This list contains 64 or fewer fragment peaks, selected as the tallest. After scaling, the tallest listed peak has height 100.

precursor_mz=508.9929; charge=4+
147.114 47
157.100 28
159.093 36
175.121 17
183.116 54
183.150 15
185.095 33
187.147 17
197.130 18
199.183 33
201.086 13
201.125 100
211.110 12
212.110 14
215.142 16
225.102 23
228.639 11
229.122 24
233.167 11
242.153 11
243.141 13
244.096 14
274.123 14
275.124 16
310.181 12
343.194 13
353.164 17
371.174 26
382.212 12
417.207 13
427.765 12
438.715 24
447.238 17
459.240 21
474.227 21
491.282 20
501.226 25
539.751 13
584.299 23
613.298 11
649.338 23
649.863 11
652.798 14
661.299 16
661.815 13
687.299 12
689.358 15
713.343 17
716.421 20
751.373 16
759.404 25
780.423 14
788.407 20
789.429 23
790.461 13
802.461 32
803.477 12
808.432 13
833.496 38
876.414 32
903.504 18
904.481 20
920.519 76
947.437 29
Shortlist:
1) EVPSWLENMAYEHHYK 0.99
Precursor error: +13.6 ppm; Bonds covered: 10 of 15; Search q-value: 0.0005; Specificity: one end was not made by the enzyme
Peak labels:
y1: 147.114
y2: 310.181
y3: 447.238
y4: 584.299
y5: 713.343
y6: 876.414
y6++: 438.715
y7: 947.437
y7++: 474.227
y8++: 539.751
y10++: 661.299
b2: 229.122
b2-H2O: 211.110
a2: 201.125
int PSW-H2O: 353.164
int PSW: 371.174
imm. W: 159.093

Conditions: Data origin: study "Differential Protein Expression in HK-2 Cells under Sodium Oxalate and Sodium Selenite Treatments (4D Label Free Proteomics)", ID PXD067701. Species: Homo sapiens. The sample: strain: HK-2; material: cells. Proteins were subjected to digestion with trypsin. The fragmentation method was HCD, and the measurements were made on Q Exactive.